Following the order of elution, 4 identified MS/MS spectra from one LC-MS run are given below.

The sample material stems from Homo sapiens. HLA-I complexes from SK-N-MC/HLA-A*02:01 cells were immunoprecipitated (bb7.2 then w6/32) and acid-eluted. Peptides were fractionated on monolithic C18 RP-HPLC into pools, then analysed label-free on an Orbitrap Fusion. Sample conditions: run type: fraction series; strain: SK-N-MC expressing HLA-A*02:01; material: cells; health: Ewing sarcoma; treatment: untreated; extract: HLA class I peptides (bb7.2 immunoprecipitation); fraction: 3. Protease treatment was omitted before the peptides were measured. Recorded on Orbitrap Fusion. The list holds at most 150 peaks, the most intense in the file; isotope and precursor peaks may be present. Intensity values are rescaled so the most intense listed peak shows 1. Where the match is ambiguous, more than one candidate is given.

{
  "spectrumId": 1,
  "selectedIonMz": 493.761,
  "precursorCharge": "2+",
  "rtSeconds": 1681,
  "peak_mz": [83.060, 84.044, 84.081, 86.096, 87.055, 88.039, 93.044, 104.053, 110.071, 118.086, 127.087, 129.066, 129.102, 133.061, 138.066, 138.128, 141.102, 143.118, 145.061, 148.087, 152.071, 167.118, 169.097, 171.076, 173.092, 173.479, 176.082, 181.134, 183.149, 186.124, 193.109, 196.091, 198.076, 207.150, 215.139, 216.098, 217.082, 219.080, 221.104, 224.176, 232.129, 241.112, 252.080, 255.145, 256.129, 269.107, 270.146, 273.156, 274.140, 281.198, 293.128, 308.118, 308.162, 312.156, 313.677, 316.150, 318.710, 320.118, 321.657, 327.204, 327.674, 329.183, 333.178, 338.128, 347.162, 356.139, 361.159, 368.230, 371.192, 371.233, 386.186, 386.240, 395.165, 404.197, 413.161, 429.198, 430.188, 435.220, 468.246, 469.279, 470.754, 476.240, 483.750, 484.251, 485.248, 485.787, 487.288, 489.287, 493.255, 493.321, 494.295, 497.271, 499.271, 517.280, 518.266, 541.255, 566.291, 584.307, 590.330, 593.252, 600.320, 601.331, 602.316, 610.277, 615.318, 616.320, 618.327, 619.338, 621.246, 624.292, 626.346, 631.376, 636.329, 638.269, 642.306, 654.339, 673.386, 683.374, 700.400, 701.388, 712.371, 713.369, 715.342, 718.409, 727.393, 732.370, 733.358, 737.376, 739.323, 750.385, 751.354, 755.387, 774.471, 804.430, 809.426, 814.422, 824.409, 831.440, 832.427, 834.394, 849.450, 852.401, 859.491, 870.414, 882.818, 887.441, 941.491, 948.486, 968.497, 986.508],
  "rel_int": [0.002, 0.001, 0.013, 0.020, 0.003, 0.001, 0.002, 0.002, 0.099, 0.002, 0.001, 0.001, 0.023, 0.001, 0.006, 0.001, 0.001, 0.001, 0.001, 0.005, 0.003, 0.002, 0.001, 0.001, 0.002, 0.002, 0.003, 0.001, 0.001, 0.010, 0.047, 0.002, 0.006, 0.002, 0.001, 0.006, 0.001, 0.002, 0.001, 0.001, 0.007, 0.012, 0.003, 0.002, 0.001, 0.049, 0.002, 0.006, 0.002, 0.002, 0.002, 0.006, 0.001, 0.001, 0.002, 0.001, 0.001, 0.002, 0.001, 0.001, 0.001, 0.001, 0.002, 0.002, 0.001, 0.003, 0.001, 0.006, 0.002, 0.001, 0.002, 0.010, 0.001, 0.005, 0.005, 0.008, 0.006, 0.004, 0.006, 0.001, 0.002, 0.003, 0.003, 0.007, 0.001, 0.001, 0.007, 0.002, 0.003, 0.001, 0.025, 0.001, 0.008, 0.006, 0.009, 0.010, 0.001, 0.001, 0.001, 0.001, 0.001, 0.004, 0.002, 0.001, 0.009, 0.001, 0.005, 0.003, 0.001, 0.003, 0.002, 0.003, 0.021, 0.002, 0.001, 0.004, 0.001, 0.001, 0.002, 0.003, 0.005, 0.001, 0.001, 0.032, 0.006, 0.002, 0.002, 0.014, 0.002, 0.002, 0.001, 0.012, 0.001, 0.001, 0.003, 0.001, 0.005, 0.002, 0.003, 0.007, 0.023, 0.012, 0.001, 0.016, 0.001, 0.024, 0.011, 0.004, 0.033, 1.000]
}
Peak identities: 118.086 -> y1+, 232.129 -> y2+, 333.178 -> y3+, 631.376 -> y6+, 718.409 -> y7+, 849.450 -> y8+, 269.107 -> b2+, 356.139 -> b3+, 413.161 -> b4+, 541.255 -> b5+, 654.339 -> b6+, 327.674 -> b6++, 755.387 -> b7+, 435.220 -> b8++, 316.150 -> y3-NH3+, 700.400 -> y7-H2O+, 701.388 -> y7-NH3+, 831.440 -> y8-H2O+, 832.427 -> y8-NH3+, 338.128 -> b3-H2O+, 198.076 -> b4-H2O++, 636.329 -> b6-H2O+, 737.376 -> b7-H2O+, 852.401 -> b8-NH3+, 241.112 -> a2+, 626.346 -> a6+, 727.393 -> a7+, 485.248 -> prec-NH3++, 986.508 -> prec+, 255.145 -> internal-SGK-H2O, 273.156 -> internal-SGK, 329.183 -> internal-LTN, 386.240 -> internal-SGKL, 404.197 -> internal-MSGK, 84.081 -> imm K-NH3, 86.096 -> imm L/I, 87.055 -> imm N, 104.053 -> imm M, 110.071 -> imm H
Top candidate: HMSGKLTNV (0.90)
Chemical formula: C41H71N13O13S
Theoretical neutral mass: 985.5015 Da
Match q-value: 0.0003

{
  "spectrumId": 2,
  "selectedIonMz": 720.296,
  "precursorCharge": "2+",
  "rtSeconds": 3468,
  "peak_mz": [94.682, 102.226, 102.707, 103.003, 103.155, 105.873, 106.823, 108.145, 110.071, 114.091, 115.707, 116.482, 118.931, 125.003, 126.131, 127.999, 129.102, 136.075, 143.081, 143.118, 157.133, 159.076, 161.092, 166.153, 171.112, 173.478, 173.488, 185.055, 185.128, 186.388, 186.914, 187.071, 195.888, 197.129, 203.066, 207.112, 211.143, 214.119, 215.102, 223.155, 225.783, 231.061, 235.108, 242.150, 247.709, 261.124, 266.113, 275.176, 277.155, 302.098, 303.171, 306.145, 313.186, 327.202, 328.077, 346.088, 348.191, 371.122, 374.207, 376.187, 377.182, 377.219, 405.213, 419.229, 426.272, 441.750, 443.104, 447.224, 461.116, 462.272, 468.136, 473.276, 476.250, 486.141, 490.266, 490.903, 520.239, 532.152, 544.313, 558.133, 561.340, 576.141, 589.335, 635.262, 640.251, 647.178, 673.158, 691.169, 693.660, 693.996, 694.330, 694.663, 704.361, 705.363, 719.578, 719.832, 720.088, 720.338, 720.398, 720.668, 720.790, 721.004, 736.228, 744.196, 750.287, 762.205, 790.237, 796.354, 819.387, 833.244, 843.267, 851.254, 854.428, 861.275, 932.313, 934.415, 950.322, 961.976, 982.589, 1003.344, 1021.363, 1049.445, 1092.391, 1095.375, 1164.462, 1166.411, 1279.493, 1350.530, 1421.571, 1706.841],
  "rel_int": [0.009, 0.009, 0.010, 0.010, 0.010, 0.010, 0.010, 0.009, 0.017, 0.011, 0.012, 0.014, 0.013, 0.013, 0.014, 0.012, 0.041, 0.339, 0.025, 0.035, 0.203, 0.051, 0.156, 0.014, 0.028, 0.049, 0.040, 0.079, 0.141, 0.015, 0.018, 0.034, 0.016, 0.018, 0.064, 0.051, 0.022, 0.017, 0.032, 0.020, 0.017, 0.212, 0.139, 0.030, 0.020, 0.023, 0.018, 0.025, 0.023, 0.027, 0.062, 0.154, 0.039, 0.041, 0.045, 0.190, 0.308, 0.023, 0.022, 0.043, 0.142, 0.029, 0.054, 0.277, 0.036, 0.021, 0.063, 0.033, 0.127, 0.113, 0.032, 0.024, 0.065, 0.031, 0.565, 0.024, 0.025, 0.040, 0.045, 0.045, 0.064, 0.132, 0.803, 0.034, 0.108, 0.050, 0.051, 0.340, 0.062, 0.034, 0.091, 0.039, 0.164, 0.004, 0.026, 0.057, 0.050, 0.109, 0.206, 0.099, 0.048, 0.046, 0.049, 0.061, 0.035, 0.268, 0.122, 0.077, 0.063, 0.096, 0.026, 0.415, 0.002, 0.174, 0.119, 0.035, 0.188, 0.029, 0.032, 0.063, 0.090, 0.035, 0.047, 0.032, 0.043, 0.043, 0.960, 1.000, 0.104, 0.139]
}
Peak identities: 161.092 -> y2+, 736.228 -> y7+, 851.254 -> y8+, 950.322 -> y9+, 1021.363 -> y10+, 1092.391 -> y11+, 185.128 -> b2+, 348.191 -> b3+, 419.229 -> b4+, 490.266 -> b5+, 589.335 -> b6+, 704.361 -> b7+, 819.387 -> b8+, 934.415 -> b9+, 1049.445 -> b10+, 1164.462 -> b11+, 1279.493 -> b12+, 1350.530 -> b13+, 143.081 -> y2-H2O+, 833.244 -> y8-H2O+, 932.313 -> y9-H2O+, 1003.344 -> y10-H2O+, 157.133 -> a2+, 462.272 -> a5+, 561.340 -> a6+, 143.118 -> internal-AV-CO, 159.076 -> internal-DA-CO, 171.112 -> internal-AV, 187.071 -> internal-DA, 203.066 -> internal-DD-CO, 207.112 -> internal-YA-CO, 215.102 -> internal-VD, 231.061 -> internal-DD, 235.108 -> internal-YA, 242.150 -> internal-AAV, 277.155 -> internal-IY, 302.098 -> internal-DDA, 306.145 -> internal-YAA, 346.088 -> internal-DDD, 405.213 -> internal-YAAV, 461.116 -> internal-DDDD, 136.075 -> imm Y, 705.363 -> b7+ 13C
Top candidate: AIYAAVDDDDDDAA (0.99)
Chemical formula: C59H86N14O28
Theoretical neutral mass: 1438.5736 Da
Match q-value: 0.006

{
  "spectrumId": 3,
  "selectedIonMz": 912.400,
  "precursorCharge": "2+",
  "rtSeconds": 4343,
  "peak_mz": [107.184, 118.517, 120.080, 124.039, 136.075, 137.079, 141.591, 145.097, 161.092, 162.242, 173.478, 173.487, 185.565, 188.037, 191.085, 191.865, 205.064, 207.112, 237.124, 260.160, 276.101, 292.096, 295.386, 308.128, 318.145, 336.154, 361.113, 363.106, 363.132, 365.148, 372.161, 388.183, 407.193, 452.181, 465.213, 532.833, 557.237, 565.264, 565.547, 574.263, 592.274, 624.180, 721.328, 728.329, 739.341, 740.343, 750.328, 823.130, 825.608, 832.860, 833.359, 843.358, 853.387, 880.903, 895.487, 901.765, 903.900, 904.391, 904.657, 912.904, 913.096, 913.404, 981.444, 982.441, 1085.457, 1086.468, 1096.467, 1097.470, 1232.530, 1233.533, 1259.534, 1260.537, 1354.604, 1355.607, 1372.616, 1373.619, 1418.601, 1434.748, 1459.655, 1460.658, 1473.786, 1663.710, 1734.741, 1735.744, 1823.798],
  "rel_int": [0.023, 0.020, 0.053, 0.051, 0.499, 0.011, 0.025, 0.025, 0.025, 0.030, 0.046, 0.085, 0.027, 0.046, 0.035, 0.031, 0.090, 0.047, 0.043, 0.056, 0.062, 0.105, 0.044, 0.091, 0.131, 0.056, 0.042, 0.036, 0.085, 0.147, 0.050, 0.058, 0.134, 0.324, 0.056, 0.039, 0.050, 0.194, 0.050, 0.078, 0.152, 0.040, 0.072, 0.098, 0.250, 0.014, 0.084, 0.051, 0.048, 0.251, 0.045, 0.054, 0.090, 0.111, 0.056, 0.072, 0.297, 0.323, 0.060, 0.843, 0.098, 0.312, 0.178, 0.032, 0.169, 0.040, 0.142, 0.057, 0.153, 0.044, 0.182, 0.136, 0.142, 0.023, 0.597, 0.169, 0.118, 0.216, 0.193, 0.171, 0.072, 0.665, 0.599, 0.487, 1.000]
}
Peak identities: 161.092 -> y2+, 308.128 -> y3+, 365.148 -> y4+, 452.181 -> y5+, 565.264 -> y6+, 728.329 -> y7+, 843.358 -> y8+, 1085.457 -> y10+, 1232.530 -> y11+, 336.154 -> b3+, 407.193 -> b4+, 592.274 -> b6+, 739.341 -> b7+, 853.387 -> b8+, 981.444 -> b9+, 1096.467 -> b10+, 1259.534 -> b11+, 1372.616 -> b12+, 1459.655 -> b13+, 1663.710 -> b15+, 1734.741 -> b16+, 388.183 -> y5-CH4SO+, 318.145 -> b3-H2O+, 574.263 -> b6-H2O+, 721.328 -> b7-H2O+, 1354.604 -> b12-H2O+, 145.097 -> a2+, 1823.798 -> prec+, 205.064 -> internal-GM[Oxidation], 276.101 -> internal-GM[Oxidation]A, 292.096 -> internal-SGM[Oxidation], 363.132 -> internal-SGM[Oxidation]A, 120.080 -> imm F, 136.075 -> imm Y, 137.079 -> imm Y 13C, 740.343 -> b7+ 13C, 982.441 -> b9+ 13C, 1086.468 -> y10+ 13C, 1097.470 -> b10+ 13C, 1233.533 -> y11+ 13C, 1260.537 -> b11+ 13C, 1355.607 -> b12-H2O+ 13C, 1373.619 -> b12+ 13C, 1460.658 -> b13+ 13C, 1735.744 -> b16+ 13C
Top candidate: ATYAGQFNQDYLSGM[Oxidation]AA (0.99)
Chemical formula: C79H114N20O28S
Theoretical neutral mass: 1822.7832 Da
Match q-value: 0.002

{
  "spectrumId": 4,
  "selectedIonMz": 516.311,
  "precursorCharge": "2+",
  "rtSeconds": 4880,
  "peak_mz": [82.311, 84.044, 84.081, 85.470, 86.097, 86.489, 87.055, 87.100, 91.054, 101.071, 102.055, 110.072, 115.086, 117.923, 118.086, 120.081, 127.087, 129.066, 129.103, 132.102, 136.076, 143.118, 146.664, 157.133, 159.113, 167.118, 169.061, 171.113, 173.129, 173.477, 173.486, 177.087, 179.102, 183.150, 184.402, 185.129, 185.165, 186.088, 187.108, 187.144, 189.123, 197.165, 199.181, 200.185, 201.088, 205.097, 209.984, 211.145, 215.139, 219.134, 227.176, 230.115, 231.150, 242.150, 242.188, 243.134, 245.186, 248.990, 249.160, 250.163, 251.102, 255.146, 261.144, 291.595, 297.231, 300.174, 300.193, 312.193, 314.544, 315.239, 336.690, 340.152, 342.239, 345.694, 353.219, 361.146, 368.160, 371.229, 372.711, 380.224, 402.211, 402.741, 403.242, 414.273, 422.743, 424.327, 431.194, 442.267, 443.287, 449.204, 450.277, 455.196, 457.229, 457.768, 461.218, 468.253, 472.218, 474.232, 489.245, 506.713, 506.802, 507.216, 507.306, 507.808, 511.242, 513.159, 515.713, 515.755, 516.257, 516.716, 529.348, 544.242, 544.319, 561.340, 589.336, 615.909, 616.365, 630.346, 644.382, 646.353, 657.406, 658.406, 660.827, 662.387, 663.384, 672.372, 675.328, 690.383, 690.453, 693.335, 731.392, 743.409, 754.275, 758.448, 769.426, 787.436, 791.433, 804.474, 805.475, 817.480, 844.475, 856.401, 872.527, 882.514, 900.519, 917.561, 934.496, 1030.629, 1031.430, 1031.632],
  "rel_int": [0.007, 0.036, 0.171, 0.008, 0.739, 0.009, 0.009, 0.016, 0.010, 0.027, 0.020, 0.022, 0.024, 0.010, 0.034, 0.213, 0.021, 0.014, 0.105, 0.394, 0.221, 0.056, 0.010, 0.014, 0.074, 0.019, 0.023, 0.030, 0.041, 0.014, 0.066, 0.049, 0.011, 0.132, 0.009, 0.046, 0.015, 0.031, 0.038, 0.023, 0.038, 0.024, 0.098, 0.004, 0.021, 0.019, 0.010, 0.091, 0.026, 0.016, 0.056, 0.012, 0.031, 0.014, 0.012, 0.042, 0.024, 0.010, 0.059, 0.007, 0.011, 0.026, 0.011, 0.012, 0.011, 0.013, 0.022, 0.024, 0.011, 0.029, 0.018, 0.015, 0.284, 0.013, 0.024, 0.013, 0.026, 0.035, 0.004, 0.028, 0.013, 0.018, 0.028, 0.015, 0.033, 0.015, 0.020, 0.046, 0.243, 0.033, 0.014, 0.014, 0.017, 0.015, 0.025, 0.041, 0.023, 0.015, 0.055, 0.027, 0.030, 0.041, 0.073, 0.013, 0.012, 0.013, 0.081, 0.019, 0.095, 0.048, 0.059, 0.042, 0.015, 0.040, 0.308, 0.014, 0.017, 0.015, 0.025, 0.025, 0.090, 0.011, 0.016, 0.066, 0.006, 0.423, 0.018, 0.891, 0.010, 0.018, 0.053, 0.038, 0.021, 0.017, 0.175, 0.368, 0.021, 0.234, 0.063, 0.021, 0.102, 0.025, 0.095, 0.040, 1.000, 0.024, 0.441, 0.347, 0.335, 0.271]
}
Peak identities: 132.102 -> y1+, 245.186 -> y2+, 342.239 -> y3+, 443.287 -> y4+, 242.188 -> b2+, 371.229 -> b3+, 442.267 -> b4+, 589.336 -> b5+, 690.383 -> b6+, 345.694 -> b6++, 787.436 -> b7+, 900.519 -> b8+, 227.176 -> y2-H2O+, 353.219 -> b3-H2O+, 672.372 -> b6-H2O+, 336.690 -> b6-H2O++, 769.426 -> b7-H2O+, 882.514 -> b8-H2O+, 414.273 -> a4+, 561.340 -> a5+, 662.387 -> a6+, 872.527 -> a8+, 507.306 -> prec-H2O++, 183.150 -> internal-PL-CO, 201.088 -> internal-EA, 211.145 -> internal-PL, 215.139 -> internal-IE-CO, 243.134 -> internal-IE, 312.193 -> internal-TPL, 449.204 -> internal-EAFT, 84.044 -> imm E-H2O, 84.081 -> imm K-NH3, 86.097 -> imm L/I, 102.055 -> imm E, 120.081 -> imm F, 87.100 -> imm L/I 13C, 507.808 -> prec-H2O++ 13C, 663.384 -> a6+ 13C
Top candidate: KIEAFTPLL (0.99)
Chemical formula: C50H82N10O13
Theoretical neutral mass: 1030.6063 Da
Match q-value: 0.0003
Further peaks fit a co-eluting peptide: GQFGVGFYSA, 2+, precursor 516.74. Ions: 177.087 -> y2+, 186.088 -> b2+, 340.152 -> y3+, 489.245 -> b5+, 544.242 -> y5+, 693.335 -> b7+, 856.401 -> b8+